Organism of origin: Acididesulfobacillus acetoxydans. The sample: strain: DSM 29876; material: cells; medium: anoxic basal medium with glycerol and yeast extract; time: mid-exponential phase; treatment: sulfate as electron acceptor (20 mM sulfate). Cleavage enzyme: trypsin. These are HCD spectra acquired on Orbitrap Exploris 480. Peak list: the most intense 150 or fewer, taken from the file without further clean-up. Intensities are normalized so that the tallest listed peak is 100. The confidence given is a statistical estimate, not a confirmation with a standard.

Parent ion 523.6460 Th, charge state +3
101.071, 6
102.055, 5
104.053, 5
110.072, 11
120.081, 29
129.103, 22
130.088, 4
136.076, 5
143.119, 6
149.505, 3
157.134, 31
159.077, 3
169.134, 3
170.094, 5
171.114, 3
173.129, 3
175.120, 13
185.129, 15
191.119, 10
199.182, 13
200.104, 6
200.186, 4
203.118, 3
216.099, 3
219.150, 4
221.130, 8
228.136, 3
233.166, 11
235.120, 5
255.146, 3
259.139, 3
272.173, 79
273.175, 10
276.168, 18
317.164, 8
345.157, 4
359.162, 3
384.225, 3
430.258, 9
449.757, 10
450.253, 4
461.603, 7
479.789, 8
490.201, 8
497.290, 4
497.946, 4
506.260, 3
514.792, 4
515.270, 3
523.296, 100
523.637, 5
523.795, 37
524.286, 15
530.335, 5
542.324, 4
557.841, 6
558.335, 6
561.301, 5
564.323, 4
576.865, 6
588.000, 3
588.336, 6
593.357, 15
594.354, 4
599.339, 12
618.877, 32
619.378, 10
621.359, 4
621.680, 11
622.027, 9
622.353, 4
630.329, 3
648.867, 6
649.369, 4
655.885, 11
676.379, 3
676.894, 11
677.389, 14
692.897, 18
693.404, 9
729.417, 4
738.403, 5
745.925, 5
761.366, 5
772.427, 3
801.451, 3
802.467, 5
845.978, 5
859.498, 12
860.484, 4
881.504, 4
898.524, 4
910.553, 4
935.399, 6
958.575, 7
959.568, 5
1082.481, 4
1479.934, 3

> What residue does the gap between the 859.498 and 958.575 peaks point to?
The gap comes to 99.077. The residue that fits is valine (V), residue mass 99.068.

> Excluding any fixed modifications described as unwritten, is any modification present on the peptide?
Nope.

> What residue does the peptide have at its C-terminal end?
The residue is arginine (R).

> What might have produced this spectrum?
  ALAQAGVVGIKGLDTR	almost certain, 99%

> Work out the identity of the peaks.
101.07,immonium Q
157.13,a2
175.12,y1
185.13,b2
228.14,internal AGV
259.14,y2-NH3
276.17,y2
384.23,b4
430.26,y8 2+
479.79,y9 2+
557.84,y11 2+
561.30,y5
593.36,y12 2+
648.87,y13-NH3 2+
649.37,y13-NH3 2+ isotope
692.90,y14 2+
693.40,y14 2+ isotope
802.47,y7
859.50,y8
958.58,y9

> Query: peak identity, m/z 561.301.
m/z 561.301 represents y5, namely the last 5 residues (GLDTR), charge 1+.